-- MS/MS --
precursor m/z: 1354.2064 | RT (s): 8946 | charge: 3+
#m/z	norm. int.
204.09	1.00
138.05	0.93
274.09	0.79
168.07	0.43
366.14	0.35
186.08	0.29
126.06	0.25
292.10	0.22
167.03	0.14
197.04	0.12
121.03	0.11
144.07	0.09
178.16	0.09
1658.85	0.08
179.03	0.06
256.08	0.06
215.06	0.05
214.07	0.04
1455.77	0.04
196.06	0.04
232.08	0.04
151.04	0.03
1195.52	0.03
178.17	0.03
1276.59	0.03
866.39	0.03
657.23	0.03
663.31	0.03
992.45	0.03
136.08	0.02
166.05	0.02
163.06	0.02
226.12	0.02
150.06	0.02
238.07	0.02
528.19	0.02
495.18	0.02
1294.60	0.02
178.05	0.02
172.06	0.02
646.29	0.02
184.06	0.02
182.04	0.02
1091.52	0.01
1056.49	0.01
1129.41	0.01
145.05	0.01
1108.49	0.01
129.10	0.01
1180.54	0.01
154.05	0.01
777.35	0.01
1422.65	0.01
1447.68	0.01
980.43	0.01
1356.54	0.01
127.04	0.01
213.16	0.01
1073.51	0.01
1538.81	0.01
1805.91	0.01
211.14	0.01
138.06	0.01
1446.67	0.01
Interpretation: unassigned
Observed mass: 4059.597 Da

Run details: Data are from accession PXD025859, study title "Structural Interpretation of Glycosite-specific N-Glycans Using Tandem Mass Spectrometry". The study develops StrucGP, an algorithm for interpreting site-specific N-glycan structures on intact glycopeptides from tandem mass spectra. Intact glycopeptides from mouse brain, Drosophila cells and a mixture of four standard glycoproteins were analysed, using different combinations of desalting and enrichment columns and exoglycosidase digestions (sialidase, fucosidase, hexosaminidase, galactosidase) to validate the structure assignments. Sample conditions: organism: Mus musculus; material: brain; treatment: untreated; extract: C18 desalting, MAX then HILIC glycopeptide enrichment. The proteins were cleaved with trypsin. Setup: Orbitrap Fusion Lumos, HCD.